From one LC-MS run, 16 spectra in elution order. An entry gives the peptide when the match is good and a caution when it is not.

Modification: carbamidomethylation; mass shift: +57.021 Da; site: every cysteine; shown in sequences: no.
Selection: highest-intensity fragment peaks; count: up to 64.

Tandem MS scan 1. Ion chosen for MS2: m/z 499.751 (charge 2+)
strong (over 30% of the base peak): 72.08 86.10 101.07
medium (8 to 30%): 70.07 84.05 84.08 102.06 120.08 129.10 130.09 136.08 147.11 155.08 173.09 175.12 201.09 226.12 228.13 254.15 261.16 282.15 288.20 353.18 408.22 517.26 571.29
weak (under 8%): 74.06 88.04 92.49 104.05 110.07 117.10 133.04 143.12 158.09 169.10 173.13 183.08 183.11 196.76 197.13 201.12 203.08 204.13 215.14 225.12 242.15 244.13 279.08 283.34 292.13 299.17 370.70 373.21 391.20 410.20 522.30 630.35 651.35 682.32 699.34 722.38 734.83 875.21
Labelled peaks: y1 = 147.11 | y2 = 261.16 | y3 = 408.22 | y4 = 571.29 | y5 = 699.34 | b2 = 201.09 | y1-18 = 129.10 | y1-17 = 130.09 | y2-17 = 244.13 | y3-17 = 391.20 | y5-17 = 682.32 | b2-18 = 183.08 | b3-18 = 282.15 | b4-18 = 410.20 | a1 = 102.06 | a2 = 173.09 | int VQ = 228.13 | int QY = 292.13 | int AVQ = 299.17 | V immonium = 72.08 | E-18 immonium = 84.05 | K-17 immonium = 84.08 | Q immonium = 101.07 | F immonium = 120.08 | Y immonium = 136.08
Match: EAVQYFNK (0.99)
Source protein: Stress-induced-phosphoprotein 1 (stip1, A0A8C4I188); Taxon: Dicentrarchus labrax; Neutral mass: 997.487 Da; Order not fixed by the main ion series: E1-A2

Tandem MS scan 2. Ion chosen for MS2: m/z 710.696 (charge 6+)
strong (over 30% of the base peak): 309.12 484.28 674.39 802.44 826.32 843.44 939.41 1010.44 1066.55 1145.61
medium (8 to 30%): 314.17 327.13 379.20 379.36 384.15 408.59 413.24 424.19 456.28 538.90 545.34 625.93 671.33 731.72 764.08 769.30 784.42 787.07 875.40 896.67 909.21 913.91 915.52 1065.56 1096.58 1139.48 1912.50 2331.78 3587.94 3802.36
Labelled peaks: y4 = 545.34 | y5 = 674.39 | y6 = 802.44 | y7 = 915.52 | y9 = 1145.61 | y15^2 = 843.44 | y20^2 = 1096.58 | y6-18 = 784.42 | b3-18 = 327.13 | b4-18 = 384.15 | int PPPS = 379.20 | int PTESQK = 671.33
Match: ESQGSDSSKPPLSPTESQKPPPSPKPTGPSTTEIQEEIRK (0.60)
Neutral mass: 4258.132 Da

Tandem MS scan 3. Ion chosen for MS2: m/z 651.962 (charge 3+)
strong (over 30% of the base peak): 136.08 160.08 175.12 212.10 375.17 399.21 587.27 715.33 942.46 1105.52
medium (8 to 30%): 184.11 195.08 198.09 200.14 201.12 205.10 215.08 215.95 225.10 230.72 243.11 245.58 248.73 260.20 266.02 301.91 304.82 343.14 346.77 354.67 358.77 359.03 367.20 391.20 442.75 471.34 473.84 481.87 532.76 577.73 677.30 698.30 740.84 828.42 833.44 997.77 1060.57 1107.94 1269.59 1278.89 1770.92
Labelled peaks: y1 = 175.12 | y3 = 399.21 | y5 = 587.27 | y6 = 715.33 | y7 = 828.42 | y8 = 942.46 | y9 = 1105.52 | y6-17 = 698.30 | b2-18 = 215.08 | b3-18 = 343.14 | a2 = 205.10 | int NP-28 = 184.11 | int NP = 212.10 | int SH = 225.10 | int QN = 243.11 | int PNY = 375.17 | Y immonium = 136.08
Match: MTQNPNYYNLQGMSHR (0.90)
Source protein: U5 small nuclear ribonucleoprotein 200 kDa helicase (snrnp200, A0A8C4EB94); Taxon: Dicentrarchus labrax; Neutral mass: 1952.864 Da; Order not fixed by the main ion series: M1-Y7, G12-M13, S14-H15

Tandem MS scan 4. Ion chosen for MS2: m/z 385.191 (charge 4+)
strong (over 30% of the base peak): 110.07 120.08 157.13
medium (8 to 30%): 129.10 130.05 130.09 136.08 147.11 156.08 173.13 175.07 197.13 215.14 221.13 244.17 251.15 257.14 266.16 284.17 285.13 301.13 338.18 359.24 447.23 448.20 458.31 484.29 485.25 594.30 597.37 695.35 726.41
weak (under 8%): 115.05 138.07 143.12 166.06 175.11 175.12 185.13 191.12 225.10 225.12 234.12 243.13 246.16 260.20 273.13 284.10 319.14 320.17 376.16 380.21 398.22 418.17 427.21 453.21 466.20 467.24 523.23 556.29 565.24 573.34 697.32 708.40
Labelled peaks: y1 = 147.11 | y2 = 284.17 | y3 = 447.23 | y4 = 594.30 | y5 = 695.35 | b4 = 453.21 | y1-18 = 129.10 | y1-17 = 130.09 | y2-18 = 266.16 | a2 = 175.07 | int LH = 251.15 | int HF-28 = 257.14 | int YH-28 = 273.13 | int HF = 285.13 | int YH = 301.13 | int SLH-18 = 320.17 | int SLH = 338.18 | int LHF = 398.22 | int HFAA = 427.21 | int FYH = 448.20 | int SLHF = 485.25 | H immonium = 110.07 | F immonium = 120.08 | Y immonium = 136.08
Match: DSLHFAATTFYHK (0.99)
Neutral mass: 1536.735 Da; Order not fixed by the main ion series: D1-H4, F5-T8

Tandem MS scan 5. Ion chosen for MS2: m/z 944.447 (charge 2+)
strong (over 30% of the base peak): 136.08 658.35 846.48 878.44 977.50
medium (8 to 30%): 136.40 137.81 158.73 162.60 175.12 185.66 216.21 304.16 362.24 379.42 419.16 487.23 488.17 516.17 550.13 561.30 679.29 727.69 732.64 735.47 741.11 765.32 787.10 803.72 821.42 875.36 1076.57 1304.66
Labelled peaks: y1 = 175.12 | y2 = 304.16 | y4 = 561.30 | y5 = 658.35 | y6 = 821.42 | y7 = 878.44 | y8 = 977.50 | y9 = 1076.57 | y11 = 1304.66 | b4-18 = 419.16 | Y immonium = 136.08
Match: ESYGFNNVVGYPKEER (0.99)
Source protein: Dimethylglycine dehydrogenase, mitochondrial (dmgdh, A0A8C4DC00); Taxon: Dicentrarchus labrax; Neutral mass: 1886.879 Da; Order not fixed by the main ion series: E1-F5, K13-E14

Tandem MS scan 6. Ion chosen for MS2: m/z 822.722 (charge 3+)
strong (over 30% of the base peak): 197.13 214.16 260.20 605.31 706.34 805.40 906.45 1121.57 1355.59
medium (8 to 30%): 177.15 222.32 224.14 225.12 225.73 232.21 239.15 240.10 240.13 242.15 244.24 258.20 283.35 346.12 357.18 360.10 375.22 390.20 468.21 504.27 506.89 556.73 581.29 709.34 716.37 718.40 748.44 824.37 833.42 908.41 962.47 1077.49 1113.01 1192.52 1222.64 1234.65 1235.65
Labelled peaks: y2 = 260.20 | y3 = 375.22 | y4 = 504.27 | y5 = 605.31 | y6 = 718.40 | y7 = 833.42 | y8 = 962.47 | y9 = 1077.49 | y10 = 1192.52 | y11 = 1355.59 | y18^2 = 1113.01 | b2 = 242.15 | b2-18 = 224.14 | b2-17 = 225.12 | b4-17 = 468.21 | b5-17 = 581.29 | b6-18 = 709.34 | a2 = 214.16 | int TED = 346.12 | int LEN = 357.18 | int DDE = 360.10
Match: QLENLEQQKYDDEDITEDIK (0.99)
Source protein: V-type proton ATPase subunit H (atp6v1h, A0A8C4I1M3); Taxon: Dicentrarchus labrax; Neutral mass: 2465.144 Da; Order not fixed by the main ion series: Q1-L2, E3-K9, I19-K20

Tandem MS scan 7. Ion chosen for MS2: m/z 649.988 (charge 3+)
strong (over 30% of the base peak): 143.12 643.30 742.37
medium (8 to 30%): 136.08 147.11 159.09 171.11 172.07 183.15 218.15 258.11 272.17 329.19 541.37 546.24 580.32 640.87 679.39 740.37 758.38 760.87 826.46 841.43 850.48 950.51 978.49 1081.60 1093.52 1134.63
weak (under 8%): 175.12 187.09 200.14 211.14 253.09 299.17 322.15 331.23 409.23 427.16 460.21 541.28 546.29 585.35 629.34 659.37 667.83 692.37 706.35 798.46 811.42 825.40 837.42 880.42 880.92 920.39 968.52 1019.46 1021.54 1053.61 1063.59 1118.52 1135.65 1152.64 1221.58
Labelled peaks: y1 = 175.12 | y3 = 329.19 | y5 = 546.24 | y6 = 643.30 | y6^2 = 322.15 | y7 = 742.37 | y8 = 841.43 | y9 = 978.49 | y10 = 1093.52 | y11 = 1221.58 | y12^2 = 667.83 | y13^2 = 760.87 | y14^2 = 825.40 | b2 = 171.11 | b3 = 299.17 | y15-18^2 = 880.42 | y15-17^2 = 880.92 | b7-18 = 837.42 | a2 = 143.12 | int DH = 253.09 | int QE = 258.11 | W immonium = 159.09
Match: AVQEWLQDHVVPGCPGR (0.99)
Source protein: Triokinase/FMN cyclase (tkfc, A0A8P4K830); Taxon: Dicentrarchus labrax; Neutral mass: 1946.942 Da; Order not fixed by the main ion series: A1-V2, G13-C14, P15-G16

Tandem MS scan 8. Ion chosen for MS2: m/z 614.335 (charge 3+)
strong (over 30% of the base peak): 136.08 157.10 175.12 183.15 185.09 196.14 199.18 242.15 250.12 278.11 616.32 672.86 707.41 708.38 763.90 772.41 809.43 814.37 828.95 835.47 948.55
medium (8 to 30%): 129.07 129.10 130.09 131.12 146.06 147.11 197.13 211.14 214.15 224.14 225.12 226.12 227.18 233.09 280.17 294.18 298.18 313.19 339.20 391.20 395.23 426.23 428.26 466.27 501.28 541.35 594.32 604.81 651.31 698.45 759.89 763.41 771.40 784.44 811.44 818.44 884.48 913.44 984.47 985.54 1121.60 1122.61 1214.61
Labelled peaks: y1 = 175.12 | y8^2 = 501.28 | y10^2 = 616.32 | y11^2 = 672.86 | y12^2 = 708.38 | y13^2 = 772.41 | y14^2 = 828.95 | b2 = 185.09 | b3 = 298.18 | b4 = 426.23 | y6-17 = 784.44 | y10-17 = 1214.61 | y13-18^2 = 763.41 | y13-17^2 = 763.90 | b3-18 = 280.17 | a2 = 157.10 | int LQA = 313.19 | int PLQ = 339.20
Match: SPLQALTEAETQQLRR (0.90)
Source protein: 4-hydroxy-2-oxoglutarate aldolase, mitochondrial (hoga1, A0A8C4DU53); Taxon: Dicentrarchus labrax; Neutral mass: 1839.983 Da; Order not fixed by the main ion series: S1-P2, T7-E8, A9-R15

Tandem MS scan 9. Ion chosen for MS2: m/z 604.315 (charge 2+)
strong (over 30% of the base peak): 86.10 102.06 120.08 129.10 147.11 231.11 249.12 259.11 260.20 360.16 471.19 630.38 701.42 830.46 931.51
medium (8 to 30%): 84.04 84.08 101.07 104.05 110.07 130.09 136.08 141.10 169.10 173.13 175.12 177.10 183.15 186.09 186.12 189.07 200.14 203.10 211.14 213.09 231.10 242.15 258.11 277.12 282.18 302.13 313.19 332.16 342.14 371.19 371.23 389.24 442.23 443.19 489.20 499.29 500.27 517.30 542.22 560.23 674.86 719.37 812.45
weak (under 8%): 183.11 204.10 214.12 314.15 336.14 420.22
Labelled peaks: y1 = 147.11 | y2 = 260.20 | y3 = 389.24 | y4 = 517.30 | y5 = 630.38 | y6 = 701.42 | y7 = 830.46 | y8 = 931.51 | b2 = 277.12 | y1-18 = 129.10 | y1-17 = 130.09 | y3-18 = 371.23 | y4-18 = 499.29 | y4-17 = 500.27 | y7-18 = 812.45 | b2-18 = 259.11 | b3-18 = 360.16 | b4-18 = 489.20 | b5-18 = 560.23 | a1 = 102.06 | a2 = 249.12 | int TE-28 = 203.10 | int TE-18 = 213.09 | int TE = 231.10 | int LQ = 242.15 | int QE = 258.11 | int TEA = 302.13 | int ALQ = 313.19 | int LQE = 371.19 | int EALQ = 442.23 | E-18 immonium = 84.04 | K-17 immonium = 84.08 | L/I immonium = 86.10 | Q immonium = 101.07 | F immonium = 120.08
Match: EFTEALQELK (0.99)
Source protein: MacroH2A.1 histone (LOC127364742, A0A8C4ESS2); Taxon: Dicentrarchus labrax; Neutral mass: 1206.615 Da; Order not fixed by the main ion series: E1-F2

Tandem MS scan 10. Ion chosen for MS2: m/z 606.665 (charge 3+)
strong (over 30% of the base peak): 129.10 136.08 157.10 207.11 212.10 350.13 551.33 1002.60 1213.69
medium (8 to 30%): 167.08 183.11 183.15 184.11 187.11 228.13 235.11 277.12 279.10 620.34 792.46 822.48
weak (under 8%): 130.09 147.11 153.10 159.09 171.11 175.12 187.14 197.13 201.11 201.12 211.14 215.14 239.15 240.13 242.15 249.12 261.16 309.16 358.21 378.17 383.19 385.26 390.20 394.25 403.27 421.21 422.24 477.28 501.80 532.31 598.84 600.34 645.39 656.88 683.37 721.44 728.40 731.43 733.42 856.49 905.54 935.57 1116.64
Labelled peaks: y1 = 147.11 | y3 = 403.27 | y4 = 532.31 | y5 = 645.39 | y6 = 792.46 | y7 = 905.54 | y8 = 1002.60 | y8^2 = 501.80 | y9 = 1116.64 | y10 = 1213.69 | y11^2 = 656.88 | b2 = 157.10 | b3 = 228.13 | y1-17 = 130.09 | y3-18 = 385.26 | y10-17^2 = 598.84 | a2 = 129.10 | int VA = 171.11 | int PI-28 = 183.15 | int PN-28 = 184.11 | int VP = 197.13 | int AY-28 = 207.11 | int PI = 211.14 | int PN = 212.10 | int AY = 235.11 | int IF = 261.16 | int YD = 279.10 | int PNP = 309.16 | int AYD = 350.13 | int PIF = 358.21 | int YDV = 378.17 | int FLE = 390.20 | int PNPI = 422.24 | int PIFLE = 600.34 | int PIFLEQ = 728.40 | Y immonium = 136.08
Match: GVAYDVPNPIFLEQKK (0.99)
Neutral mass: 1816.973 Da; Order not fixed by the main ion series: G1-V2, Y4-D5, Q14-K15

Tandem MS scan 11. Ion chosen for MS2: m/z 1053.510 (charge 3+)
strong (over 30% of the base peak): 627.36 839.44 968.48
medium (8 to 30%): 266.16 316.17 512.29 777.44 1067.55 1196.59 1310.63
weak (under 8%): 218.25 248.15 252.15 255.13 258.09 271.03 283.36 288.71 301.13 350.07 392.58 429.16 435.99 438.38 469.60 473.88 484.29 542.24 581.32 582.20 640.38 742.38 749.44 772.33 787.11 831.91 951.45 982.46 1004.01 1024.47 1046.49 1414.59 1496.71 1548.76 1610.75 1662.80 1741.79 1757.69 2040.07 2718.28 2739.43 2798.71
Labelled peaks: y5 = 627.36 | y6 = 742.38 | y7 = 839.44 | y8 = 968.48 | y9 = 1067.55 | y10 = 1196.59 | y11 = 1310.63 | y12 = 1496.71 | y13 = 1610.75 | b2 = 266.16 | b5 = 581.32 | b7 = 777.44 | b14 = 1548.76 | b15 = 1662.80 | b15^2 = 831.91 | b18^2 = 1046.49 | y8-17 = 951.45 | b2-18 = 248.15 | a7 = 749.44 | int PC = 258.09 | int NW = 301.13 | int PFA = 316.17 | int PCGN = 429.16 | int PFAPV = 512.29 | int PCGNL = 542.24
Match: HKPFAPVPCGNLTENWNEVEPDPNQLR (0.90)
Source protein: Homogentisate 1,2-dioxygenase (hgd, A0A8C4HIJ2); Taxon: Dicentrarchus labrax; Neutral mass: 3157.508 Da; Order not fixed by the main ion series: H1-K2, P3-A5, P6-V7, P8-E14, P23-R27

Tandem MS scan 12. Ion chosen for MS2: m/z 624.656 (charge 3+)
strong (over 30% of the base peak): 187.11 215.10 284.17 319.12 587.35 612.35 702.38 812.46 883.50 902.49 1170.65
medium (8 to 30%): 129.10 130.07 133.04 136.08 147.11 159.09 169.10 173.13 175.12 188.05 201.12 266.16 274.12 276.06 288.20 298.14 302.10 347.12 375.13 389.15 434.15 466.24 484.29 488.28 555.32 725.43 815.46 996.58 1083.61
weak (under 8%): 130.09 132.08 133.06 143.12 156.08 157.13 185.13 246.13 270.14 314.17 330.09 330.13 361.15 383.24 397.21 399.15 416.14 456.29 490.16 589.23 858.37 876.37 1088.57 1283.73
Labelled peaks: y1 = 147.11 | y2 = 284.17 | y3 = 383.24 | y4 = 484.29 | y5 = 555.32 | y6 = 612.35 | y7 = 725.43 | y8 = 812.46 | y9 = 883.50 | y10 = 996.58 | y11 = 1083.61 | y12 = 1170.65 | y13 = 1283.73 | b2 = 215.10 | b3 = 314.17 | b5 = 589.23 | b8 = 876.37 | y1-18 = 129.10 | y1-17 = 130.09 | y2-18 = 266.16 | b8-18 = 858.37 | a2 = 187.11 | int DVD = 330.13 | int CLS = 361.15 | int VDC = 375.13 | int DCL = 389.15 | int DVDC = 490.16 | C(cam) immonium = 133.04
Match: VDVDCLSSLASLGATVHK (0.99)
Source protein: Adenylosuccinate lyase (adsl, A0A8P4KE20); Taxon: Dicentrarchus labrax; Neutral mass: 1870.946 Da; Order not fixed by the main ion series: V1-D2, D4-C5

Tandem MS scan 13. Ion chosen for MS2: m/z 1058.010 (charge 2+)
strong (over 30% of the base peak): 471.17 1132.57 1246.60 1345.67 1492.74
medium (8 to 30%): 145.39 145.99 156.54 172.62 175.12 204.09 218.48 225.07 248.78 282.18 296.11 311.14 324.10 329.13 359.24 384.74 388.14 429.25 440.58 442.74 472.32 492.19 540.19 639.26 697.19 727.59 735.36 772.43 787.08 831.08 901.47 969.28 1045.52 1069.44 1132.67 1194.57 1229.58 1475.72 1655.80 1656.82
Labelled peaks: y1 = 175.12 | y3 = 359.24 | y4 = 472.32 | y7 = 772.43 | y8 = 901.47 | y10 = 1045.52 | y11 = 1132.57 | y12 = 1246.60 | y13 = 1345.67 | y14 = 1492.74 | y15 = 1655.80 | y12-17 = 1229.58 | y14-17 = 1475.72 | b3-18 = 282.18 | int CY-28 = 296.11 | int YF = 311.14 | int CY = 324.10 | int CYF = 471.17
Match: LSVCYFVNSGSEANDLALR (0.99)
Neutral mass: 2114.005 Da; Order not fixed by the main ion series: L1-C4, G10-S11, A13-D15, A17-L18

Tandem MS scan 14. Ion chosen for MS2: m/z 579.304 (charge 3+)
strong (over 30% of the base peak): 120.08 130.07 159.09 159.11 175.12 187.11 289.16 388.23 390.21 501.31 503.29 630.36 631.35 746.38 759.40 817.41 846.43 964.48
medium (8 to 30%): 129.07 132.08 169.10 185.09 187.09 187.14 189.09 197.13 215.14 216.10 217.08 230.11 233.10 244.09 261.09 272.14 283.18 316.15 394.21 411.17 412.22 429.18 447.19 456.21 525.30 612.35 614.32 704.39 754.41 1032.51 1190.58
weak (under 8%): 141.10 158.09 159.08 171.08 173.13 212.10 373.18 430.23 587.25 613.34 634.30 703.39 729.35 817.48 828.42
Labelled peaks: y1 = 175.12 | y2 = 289.16 | y3 = 390.21 | y4 = 503.29 | y5 = 631.35 | y6 = 746.38 | y7 = 817.41 | y8 = 964.48 | b2 = 129.07 | b3 = 216.10 | b5 = 430.23 | y1-17 = 158.09 | y2-17 = 272.14 | y3-17 = 373.18 | y5-18 = 613.34 | y5-17 = 614.32 | y6-17 = 729.35 | b5-18 = 412.22 | b6-18 = 525.30 | b8-18 = 754.41 | int LT-28 = 187.14 | int LT-18 = 197.13 | int TQ-18 = 212.10 | int LT = 215.14 | int TQ = 230.11 | int DQ = 244.09 | F immonium = 120.08
Match: AGSLTLTQFADQITNR (0.99)
Source protein: Desmoplakin a (LOC127373778, A0A8C4HWH1); Taxon: Dicentrarchus labrax; Neutral mass: 1734.890 Da; Order not fixed by the main ion series: A1-G2, L4-T5, L6-Q8

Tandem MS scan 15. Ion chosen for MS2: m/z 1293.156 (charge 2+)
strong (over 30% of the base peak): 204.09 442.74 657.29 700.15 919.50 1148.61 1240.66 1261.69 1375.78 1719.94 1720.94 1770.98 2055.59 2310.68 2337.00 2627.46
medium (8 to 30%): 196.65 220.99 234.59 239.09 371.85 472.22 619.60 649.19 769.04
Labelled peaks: y8 = 919.50 | y10 = 1148.61 | y11 = 1261.69 | y15 = 1719.94 | y15 13C = 1720.94
Match: QYSTGQSNPTFLIQTPSNSFVLR (0.60)
Neutral mass: 2584.297 Da

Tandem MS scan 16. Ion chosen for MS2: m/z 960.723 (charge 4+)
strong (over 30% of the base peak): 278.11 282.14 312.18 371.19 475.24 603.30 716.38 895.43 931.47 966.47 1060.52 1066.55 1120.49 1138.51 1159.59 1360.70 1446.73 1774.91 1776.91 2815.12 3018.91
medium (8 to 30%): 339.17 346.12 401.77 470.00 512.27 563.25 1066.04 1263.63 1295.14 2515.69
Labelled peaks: y2 = 312.18 | y3 = 475.24 | y4 = 603.30 | y5 = 716.38 | y7 = 931.47 | y8 = 1060.52 | y9 = 1159.59 | y12 = 1446.73 | y15 = 1774.91 | y18^2 = 1066.04 | y22^2 = 1295.14 | b10 = 1138.51 | b3-18 = 282.14 | b10-18 = 1120.49 | int YN = 278.11 | int ETD = 346.12 | int IEQ = 371.19 | y18^2 13C = 1066.55
Match: EVAETSMYNLLETDIEQVSQLSSLVESQLQYHR (0.90)
Source protein: Endophilin-A2 (sh3gl1b, A0A8C4GNM9); Taxon: Dicentrarchus labrax; Neutral mass: 3838.863 Da; Order not fixed by the main ion series: E1-L10, E12-I15, E16-V18, S19-L21, S22-L24, S27-Q28, H32-R33

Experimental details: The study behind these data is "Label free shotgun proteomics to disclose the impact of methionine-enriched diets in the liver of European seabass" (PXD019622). The sample derives from Dicentrarchus labrax. European seabass juveniles were fed plant-based diets with four dietary methionine levels (0.77%, 1%, 1.36% and 1.66% w/w; 1% is the reference diet) for 85 days in triplicate tanks. Liver proteomes of three fish per tank (nine per diet) were compared by label-free shotgun proteomics to assess the hepatic response to methionine supplementation. Sample details: material: liver; time: 85 days of feeding. The digest was prepared with trypsin. MS used: Q Exactive.